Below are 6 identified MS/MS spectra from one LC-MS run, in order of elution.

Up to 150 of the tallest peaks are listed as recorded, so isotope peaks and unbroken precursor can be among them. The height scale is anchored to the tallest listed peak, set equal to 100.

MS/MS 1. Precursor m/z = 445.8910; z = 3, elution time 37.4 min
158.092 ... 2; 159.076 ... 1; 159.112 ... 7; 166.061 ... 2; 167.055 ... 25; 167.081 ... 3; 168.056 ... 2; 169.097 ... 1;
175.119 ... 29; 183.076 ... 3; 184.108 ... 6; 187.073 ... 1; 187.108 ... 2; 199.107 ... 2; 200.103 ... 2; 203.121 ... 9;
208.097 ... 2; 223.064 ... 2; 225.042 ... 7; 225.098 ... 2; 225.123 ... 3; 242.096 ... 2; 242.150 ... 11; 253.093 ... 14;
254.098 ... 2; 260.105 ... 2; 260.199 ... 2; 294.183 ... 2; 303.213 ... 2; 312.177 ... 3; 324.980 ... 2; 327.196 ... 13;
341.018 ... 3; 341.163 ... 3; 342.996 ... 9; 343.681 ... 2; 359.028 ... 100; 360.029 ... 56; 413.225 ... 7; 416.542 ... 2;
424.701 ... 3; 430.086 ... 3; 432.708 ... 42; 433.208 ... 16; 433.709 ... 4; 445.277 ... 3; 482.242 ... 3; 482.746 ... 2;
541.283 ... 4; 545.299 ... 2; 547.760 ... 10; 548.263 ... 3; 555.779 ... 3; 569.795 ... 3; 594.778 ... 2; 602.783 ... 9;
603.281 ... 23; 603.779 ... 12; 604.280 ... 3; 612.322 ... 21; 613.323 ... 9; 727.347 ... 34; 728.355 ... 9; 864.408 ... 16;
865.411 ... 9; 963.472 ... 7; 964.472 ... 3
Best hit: IQMVHDAQTHR
Probability correct: 99%
Alternatives: none
Precursor mass error: -0.1 ppm; Protein: Glutamate-ammonia ligase adenylyltransferase (glnE, Q5LQG7)
Peak identities: 432.708 -> y7++, 727.347 -> y6, 175.119 -> y1, 603.281 -> y10-NH3++, 612.322 -> y5, 433.208 -> y7++ 13C, 864.408 -> y7, 253.093 -> int HD, 603.779 -> y10-NH3++ 13C, 242.150 -> b2, 547.760 -> y9++, 865.411 -> y7 13C, 728.355 -> y6 13C, 602.783 -> y10-H2O++, 613.323 -> y5 13C, 413.225 -> y3, 963.472 -> y8, 433.709 -> y7++ 13C2, 541.283 -> y4, 604.280 -> y10-NH3++ 13C2, 548.263 -> y9++ 13C, 312.177 -> y2, 964.472 -> y8 13C, 482.242 -> y8++, 225.123 -> b2-NH3, 158.092 -> y1-NH3, 225.098 -> int HD-CO, 482.746 -> y8++ 13C, 200.103 -> int AQ, 260.105 -> int QM, 254.098 -> int HD 13C, 187.073 -> int DA, 159.076 -> int DA-CO

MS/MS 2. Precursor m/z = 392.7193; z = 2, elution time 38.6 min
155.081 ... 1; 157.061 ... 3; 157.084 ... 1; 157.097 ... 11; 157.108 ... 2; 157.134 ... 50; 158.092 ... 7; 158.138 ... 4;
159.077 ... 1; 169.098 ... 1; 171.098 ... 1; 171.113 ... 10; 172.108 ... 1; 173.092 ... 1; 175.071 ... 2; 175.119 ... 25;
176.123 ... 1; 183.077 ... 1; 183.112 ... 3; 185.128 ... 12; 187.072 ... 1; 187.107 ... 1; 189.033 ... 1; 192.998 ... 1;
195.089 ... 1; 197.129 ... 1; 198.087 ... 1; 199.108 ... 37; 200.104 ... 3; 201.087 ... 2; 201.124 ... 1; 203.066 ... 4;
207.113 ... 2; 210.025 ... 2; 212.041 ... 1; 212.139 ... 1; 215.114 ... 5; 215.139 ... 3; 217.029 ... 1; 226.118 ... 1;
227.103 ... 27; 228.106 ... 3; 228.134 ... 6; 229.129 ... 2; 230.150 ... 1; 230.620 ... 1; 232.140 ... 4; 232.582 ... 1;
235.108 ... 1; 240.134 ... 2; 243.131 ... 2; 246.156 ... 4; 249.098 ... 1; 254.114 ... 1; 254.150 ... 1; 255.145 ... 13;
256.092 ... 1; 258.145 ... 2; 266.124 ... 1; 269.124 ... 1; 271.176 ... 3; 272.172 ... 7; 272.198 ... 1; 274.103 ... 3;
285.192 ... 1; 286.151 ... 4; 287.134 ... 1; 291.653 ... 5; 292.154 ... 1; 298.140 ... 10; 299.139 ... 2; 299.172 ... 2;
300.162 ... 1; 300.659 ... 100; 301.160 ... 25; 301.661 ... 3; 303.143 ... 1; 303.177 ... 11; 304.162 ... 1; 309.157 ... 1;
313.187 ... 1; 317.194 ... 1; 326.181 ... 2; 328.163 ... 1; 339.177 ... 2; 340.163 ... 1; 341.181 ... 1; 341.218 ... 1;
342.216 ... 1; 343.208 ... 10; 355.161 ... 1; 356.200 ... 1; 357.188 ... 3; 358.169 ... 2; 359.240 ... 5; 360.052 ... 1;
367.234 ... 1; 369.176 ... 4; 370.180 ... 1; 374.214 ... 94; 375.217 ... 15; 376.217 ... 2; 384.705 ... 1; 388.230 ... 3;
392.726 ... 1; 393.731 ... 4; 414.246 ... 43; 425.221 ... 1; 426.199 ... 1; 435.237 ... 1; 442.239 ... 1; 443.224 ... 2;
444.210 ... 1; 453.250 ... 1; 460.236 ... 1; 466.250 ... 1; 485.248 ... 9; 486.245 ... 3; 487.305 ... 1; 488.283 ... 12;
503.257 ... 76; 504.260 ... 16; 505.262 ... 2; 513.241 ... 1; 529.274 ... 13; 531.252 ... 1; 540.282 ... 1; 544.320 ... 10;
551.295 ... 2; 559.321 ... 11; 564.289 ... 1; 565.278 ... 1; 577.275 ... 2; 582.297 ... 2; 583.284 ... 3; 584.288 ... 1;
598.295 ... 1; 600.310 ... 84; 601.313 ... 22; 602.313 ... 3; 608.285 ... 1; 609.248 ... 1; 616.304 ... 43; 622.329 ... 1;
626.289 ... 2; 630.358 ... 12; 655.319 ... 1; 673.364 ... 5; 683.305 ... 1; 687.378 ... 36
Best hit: ALPEAAGR
Probability correct: 99%
Alternatives: none
Precursor mass error: +0.2 ppm; Protein: Orotidine 5'-phosphate decarboxylase (pyrF, Q5LND3)
Peak identities: 300.659 -> y6++, 374.214 -> y4, 600.310 -> y6, 503.257 -> y5, 157.134 -> a2, 199.108 -> int PE-CO, 227.103 -> int PE, 175.119 -> y1, 301.160 -> y6++ 13C, 601.313 -> y6 13C, 504.260 -> y5 13C, 375.217 -> y4 13C, 185.128 -> b2, 303.177 -> y3, 298.140 -> int PEA, 485.248 -> y5-H2O, 158.092 -> y1-NH3, 215.114 -> y2-NH3, 291.653 -> y6-H2O++, 158.138 -> a2 13C, 232.140 -> y2, 369.176 -> int PEAA, 286.151 -> y3-NH3, 602.313 -> y6 13C2, 583.284 -> y6-NH3, 357.188 -> y4-NH3, 301.661 -> y6++ 13C2, 200.104 -> int AAG, 228.106 -> int PE 13C, 201.087 -> int EA, 505.262 -> y5 13C2, 582.297 -> y6-H2O, 157.108 -> y1-H2O, 376.217 -> y4 13C2, 173.092 -> int EA-CO, 183.077 -> int EA-H2O, 584.288 -> y6-NH3 13C, 292.154 -> y6-H2O++ 13C, 426.199 -> int PEAAG, 370.180 -> int PEAA 13C, 176.123 -> y1 13C
Probably co-isolated: GLSDAAPR [z=2] - 171.113 -> b2, 258.145 -> b3, 272.172 -> y2, 343.208 -> y3, 414.246 -> y4, 444.210 -> b5, 529.274 -> y5, 616.304 -> y6

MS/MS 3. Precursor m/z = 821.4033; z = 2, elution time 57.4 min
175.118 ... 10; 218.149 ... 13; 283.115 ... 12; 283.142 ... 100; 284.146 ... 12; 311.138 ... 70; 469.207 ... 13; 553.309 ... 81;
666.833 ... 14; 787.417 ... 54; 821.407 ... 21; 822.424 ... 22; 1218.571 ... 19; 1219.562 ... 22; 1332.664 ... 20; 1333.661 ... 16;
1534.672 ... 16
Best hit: YFLGTDSAPHPTHAK
Probability correct: 90%
Alternatives: none
Precursor mass error: -1.6 ppm; Protein: Dihydroorotase (pyrC, Q5LQ43)
Peak identities: 283.142 -> a2, 553.309 -> y5, 311.138 -> b2, 787.417 -> y7, 821.407 -> precursor++, 1218.571 -> y12, 218.149 -> y2, 284.146 -> a2 13C

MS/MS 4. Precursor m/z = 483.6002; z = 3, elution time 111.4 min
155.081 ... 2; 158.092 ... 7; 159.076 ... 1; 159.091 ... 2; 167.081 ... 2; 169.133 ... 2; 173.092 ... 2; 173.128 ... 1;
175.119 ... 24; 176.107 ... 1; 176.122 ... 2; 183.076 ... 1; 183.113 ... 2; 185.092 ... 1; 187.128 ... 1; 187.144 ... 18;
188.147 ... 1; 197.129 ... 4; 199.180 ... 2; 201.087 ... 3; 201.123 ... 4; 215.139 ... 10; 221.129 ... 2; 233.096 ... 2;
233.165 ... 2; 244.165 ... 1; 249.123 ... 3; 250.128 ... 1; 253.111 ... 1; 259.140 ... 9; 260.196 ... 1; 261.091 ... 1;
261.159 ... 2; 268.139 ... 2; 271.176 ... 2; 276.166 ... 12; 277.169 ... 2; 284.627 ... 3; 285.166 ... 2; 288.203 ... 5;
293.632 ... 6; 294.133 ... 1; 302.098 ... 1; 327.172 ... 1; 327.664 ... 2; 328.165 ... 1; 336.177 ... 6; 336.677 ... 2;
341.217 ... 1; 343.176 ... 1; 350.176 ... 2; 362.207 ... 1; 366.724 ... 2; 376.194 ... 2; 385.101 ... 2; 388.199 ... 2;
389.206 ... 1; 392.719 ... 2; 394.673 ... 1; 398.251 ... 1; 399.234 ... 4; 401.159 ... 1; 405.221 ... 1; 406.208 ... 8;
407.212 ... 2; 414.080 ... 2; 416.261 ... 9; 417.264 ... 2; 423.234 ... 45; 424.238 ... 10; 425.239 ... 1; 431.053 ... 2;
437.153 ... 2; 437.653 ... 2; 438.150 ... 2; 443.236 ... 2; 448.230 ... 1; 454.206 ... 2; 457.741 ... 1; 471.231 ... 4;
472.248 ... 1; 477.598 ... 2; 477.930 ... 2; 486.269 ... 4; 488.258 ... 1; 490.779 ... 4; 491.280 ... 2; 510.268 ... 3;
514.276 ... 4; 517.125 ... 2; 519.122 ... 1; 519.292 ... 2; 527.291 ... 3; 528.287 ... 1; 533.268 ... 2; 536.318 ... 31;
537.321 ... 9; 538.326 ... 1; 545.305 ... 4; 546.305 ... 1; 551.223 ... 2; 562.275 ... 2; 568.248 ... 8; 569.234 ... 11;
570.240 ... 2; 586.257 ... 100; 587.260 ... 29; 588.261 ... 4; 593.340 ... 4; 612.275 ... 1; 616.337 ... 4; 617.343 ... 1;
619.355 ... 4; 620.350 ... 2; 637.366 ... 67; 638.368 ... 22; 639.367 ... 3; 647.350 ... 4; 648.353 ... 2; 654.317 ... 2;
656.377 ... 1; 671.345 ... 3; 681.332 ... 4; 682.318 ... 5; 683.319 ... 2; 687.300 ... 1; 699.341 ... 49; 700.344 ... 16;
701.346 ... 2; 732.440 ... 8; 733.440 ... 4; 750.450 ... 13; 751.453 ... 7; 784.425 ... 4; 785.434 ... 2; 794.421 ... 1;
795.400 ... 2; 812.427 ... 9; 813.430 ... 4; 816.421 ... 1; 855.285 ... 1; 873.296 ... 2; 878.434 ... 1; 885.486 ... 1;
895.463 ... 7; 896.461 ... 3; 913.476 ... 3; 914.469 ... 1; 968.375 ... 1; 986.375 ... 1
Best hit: QRGEDILTLFTR
Probability correct: 99%
Alternatives: none
Precursor mass error: +0.3 ppm; Protein: C4-dicarboxylate transport transcriptional regulatory protein DctD (dctD-1, Q5LS76)
Peak identities: 586.257 -> b5, 637.366 -> y5, 699.341 -> b6, 423.234 -> y3, 536.318 -> y4, 587.260 -> b5 13C, 175.119 -> y1, 638.368 -> y5 13C, 187.144 -> int LT-CO, 700.344 -> b6 13C, 750.450 -> y6, 276.166 -> y2, 569.234 -> b5-NH3, 215.139 -> int LT, 424.238 -> y3 13C, 537.321 -> y4 13C, 812.427 -> b7, 259.140 -> y2-NH3, 406.208 -> y3-NH3, 732.440 -> y6-H2O, 568.248 -> b5-H2O, 158.092 -> y1-NH3, 895.463 -> b8-H2O, 751.453 -> y6 13C, 293.632 -> b5++, 682.318 -> b6-NH3, 545.305 -> y9-H2O++, 197.129 -> int LT-H2O, 681.332 -> b6-H2O, 813.430 -> b7 13C, 784.425 -> a7, 733.440 -> y6-H2O 13C, 471.231 -> b4, 588.261 -> b5 13C2, 619.355 -> y5-H2O, 249.123 -> int FT, 639.367 -> y5 13C2, 284.627 -> b5-H2O++, 671.345 -> a6, 896.461 -> b8-H2O 13C, 913.476 -> b8, 477.930 -> precursor-H2O+++ 13C, 701.346 -> b6 13C2, 570.240 -> b5-NH3 13C, 233.165 -> int LF-CO, 268.139 -> b2-NH3, 221.129 -> int FT-CO, 285.166 -> b2, 683.319 -> b6-NH3 13C, 350.176 -> b6++, 519.292 -> y4-NH3, 366.724 -> y6-H2O++, 443.236 -> a4, 454.206 -> b4-NH3, 277.169 -> y2 13C, 176.122 -> y1 13C, 795.400 -> b7-NH3, 477.598 -> precursor-H2O+++, 261.159 -> int LF, 407.212 -> y3-NH3 13C, 785.434 -> a7 13C, 794.421 -> b7-H2O, 188.147 -> int LT-CO 13C, 448.230 -> b8-H2O++, 250.128 -> int FT 13C, 538.326 -> y4 13C2, 405.221 -> y3-H2O, 362.207 -> int TLF, 302.098 -> int GED, 294.133 -> b5++ 13C, 425.239 -> y3 13C2

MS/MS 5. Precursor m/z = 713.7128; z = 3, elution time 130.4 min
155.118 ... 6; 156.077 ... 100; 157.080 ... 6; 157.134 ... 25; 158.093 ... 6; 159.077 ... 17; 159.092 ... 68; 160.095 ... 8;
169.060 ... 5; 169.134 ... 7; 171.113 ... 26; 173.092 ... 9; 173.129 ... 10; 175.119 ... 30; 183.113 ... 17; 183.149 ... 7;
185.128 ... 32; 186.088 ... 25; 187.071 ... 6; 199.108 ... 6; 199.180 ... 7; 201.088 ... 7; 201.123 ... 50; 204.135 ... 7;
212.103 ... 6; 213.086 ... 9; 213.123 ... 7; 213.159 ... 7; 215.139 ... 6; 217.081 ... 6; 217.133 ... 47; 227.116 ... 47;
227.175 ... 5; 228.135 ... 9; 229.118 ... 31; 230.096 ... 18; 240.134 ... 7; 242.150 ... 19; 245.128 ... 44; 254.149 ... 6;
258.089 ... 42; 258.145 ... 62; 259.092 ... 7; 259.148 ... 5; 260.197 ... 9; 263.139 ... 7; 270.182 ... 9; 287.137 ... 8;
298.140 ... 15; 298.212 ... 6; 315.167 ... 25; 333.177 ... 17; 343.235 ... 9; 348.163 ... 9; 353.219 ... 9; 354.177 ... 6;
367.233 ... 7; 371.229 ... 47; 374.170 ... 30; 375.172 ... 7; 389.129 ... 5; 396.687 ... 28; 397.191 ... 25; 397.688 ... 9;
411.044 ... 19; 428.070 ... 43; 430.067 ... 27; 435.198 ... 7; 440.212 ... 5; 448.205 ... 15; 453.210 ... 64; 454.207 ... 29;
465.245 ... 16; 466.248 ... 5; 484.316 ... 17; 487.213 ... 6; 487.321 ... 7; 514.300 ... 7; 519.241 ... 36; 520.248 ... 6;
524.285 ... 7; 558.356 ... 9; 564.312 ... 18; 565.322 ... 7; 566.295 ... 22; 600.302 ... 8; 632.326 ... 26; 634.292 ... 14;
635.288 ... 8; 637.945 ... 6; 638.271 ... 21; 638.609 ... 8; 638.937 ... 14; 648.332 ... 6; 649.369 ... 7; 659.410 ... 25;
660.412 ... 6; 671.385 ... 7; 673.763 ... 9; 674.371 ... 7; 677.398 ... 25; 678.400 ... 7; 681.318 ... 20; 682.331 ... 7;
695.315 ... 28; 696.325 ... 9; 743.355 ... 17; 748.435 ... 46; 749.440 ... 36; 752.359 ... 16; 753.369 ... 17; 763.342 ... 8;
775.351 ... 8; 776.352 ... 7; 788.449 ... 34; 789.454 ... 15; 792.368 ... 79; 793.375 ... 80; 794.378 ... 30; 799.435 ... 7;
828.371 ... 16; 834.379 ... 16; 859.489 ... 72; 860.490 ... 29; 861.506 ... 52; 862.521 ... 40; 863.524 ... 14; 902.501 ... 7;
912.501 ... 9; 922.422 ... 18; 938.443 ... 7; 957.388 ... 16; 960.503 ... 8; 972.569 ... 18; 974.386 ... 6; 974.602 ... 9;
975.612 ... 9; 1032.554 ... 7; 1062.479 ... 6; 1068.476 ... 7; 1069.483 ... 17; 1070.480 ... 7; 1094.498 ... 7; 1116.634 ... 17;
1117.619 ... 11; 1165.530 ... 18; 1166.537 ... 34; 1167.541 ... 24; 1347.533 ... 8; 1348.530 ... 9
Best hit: VIDHVLALLPFEPPYMER
Probability correct: 99%
Alternatives: none
Precursor mass error: -3.2 ppm; Protein: Lipid-A-disaccharide synthase (lpxB, Q5LSU1)
Peak identities: 793.375 -> y6 13C, 792.368 -> y6, 861.506 -> b8, 748.435 -> b7, 749.440 -> b7 13C, 794.378 -> y6 13C2, 175.119 -> y1, 396.687 -> y6++, 695.315 -> y5, 397.191 -> y6++ 13C, 677.398 -> b6, 564.312 -> b5, 1165.530 -> y9, 465.245 -> b4, 975.612 -> b9 13C, 348.163 -> y5++, 974.602 -> b9, 287.137 -> y2-NH3, 775.351 -> y6-NH3, 1068.476 -> y8, 435.198 -> y3, 213.159 -> b2, 678.400 -> b6 13C, 776.352 -> y6-NH3 13C, 158.093 -> y1-NH3, 466.248 -> b4 13C
Probably co-isolated: TGVLIGSGIGGLGSIAETANLIK [z=3] - 159.077 -> b2, 258.145 -> b3, 260.197 -> y2, 371.229 -> b4, 487.321 -> y4, 558.356 -> y5, 659.410 -> y6, 788.449 -> y7, 859.489 -> y8, 972.569 -> y9

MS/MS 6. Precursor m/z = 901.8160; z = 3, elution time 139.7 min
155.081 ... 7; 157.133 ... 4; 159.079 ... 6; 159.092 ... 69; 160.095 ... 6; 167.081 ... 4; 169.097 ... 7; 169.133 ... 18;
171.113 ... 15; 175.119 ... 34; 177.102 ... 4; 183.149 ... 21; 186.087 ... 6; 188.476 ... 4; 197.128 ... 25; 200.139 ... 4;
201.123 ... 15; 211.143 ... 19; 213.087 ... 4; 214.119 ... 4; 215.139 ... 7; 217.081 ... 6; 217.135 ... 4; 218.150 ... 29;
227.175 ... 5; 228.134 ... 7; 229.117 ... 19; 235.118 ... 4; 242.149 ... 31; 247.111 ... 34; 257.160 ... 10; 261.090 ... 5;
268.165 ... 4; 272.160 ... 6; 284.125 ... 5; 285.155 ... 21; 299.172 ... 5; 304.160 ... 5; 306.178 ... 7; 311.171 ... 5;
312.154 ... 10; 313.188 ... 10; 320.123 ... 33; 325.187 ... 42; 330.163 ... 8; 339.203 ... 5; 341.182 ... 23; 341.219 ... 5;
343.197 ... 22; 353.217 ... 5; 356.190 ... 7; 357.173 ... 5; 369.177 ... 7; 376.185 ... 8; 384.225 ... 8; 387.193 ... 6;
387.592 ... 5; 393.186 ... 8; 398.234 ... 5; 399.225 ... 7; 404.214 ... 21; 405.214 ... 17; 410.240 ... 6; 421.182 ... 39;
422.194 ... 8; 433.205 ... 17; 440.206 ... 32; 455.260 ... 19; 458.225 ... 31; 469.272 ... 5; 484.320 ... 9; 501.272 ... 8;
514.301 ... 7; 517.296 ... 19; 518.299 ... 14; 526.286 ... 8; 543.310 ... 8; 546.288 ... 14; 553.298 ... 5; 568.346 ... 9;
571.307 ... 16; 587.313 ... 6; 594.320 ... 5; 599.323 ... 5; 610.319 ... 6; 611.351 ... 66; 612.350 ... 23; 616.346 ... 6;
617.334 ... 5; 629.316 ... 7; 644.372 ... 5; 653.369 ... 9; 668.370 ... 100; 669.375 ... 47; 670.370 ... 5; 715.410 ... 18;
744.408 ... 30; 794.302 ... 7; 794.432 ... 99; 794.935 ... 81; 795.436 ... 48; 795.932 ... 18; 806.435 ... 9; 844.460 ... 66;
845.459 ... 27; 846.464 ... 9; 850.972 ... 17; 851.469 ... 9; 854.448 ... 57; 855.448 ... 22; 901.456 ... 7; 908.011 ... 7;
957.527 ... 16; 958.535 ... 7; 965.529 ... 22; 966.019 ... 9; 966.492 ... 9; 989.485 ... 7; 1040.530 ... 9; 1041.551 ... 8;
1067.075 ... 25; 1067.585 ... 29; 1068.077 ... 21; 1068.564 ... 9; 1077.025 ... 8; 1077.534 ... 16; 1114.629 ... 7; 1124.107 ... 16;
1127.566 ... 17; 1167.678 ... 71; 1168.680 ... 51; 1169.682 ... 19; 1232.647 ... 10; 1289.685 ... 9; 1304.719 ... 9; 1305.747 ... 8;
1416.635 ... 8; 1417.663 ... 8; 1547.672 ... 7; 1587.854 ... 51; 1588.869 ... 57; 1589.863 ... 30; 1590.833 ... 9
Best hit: AGLTDLGFDLLPGEHPIIPVMLGEAK
Probability correct: 99%
Alternatives: none
Precursor mass error: -3.4 ppm; Protein: 2-amino-3-ketobutyrate coenzyme A ligase (kbl, Q5LN52)
Peak identities: 794.432 -> y15++, 794.935 -> y15++ 13C, 1167.678 -> y11, 844.460 -> y8, 1588.869 -> y15 13C, 1587.854 -> y15, 1168.680 -> y11 13C, 795.436 -> y15++ 13C2, 325.187 -> b4-H2O, 421.182 -> int PGEH, 320.123 -> int GFD, 458.225 -> b5, 242.149 -> b3, 1589.863 -> y15 13C2, 1067.585 -> y20++ 13C, 218.150 -> y2, 845.459 -> y8 13C, 1067.075 -> y20++, 343.197 -> b4, 404.214 -> y4, 1169.682 -> y11 13C2, 517.296 -> y5, 795.932 -> y15++ 13C3, 433.205 -> int DLGF, 850.972 -> y16++, 571.307 -> b6, 201.123 -> y2-NH3, 846.464 -> y8 13C2, 851.469 -> y16++ 13C, 376.185 -> int FDL, 330.163 -> y3-NH3, 543.310 -> a6, 272.160 -> int GLT, 610.319 -> b7-H2O, 284.125 -> int PGE, 553.298 -> b6-H2O, 268.165 -> int LPG, 200.139 -> y2-H2O
Probably co-isolated: AGGVVALFPSGVVMSSDSWWGPPIER [z=3] - 175.119 -> y1, 186.087 -> b3, 285.155 -> b4, 304.160 -> y2, 384.225 -> b5, 455.260 -> b6, 514.301 -> y4, 568.346 -> b7, 611.351 -> y5, 668.370 -> y6, 715.410 -> b8, 854.448 -> y7, 1040.530 -> y8, 1127.566 -> y9

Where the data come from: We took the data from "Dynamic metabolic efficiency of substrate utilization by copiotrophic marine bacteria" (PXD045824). Species in the dataset: Alteromonas macleodii and Ruegeria pomeroyi DSS-3. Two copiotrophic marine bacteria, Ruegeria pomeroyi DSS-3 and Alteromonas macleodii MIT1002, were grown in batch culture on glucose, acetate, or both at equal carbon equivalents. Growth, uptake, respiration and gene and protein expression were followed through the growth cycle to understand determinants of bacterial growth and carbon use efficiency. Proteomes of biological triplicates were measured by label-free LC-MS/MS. Sample conditions: strain: DSS-3; material: cells; medium: acetate. Digestion of the proteins employed trypsin. Note that the instrument was Orbitrap Fusion.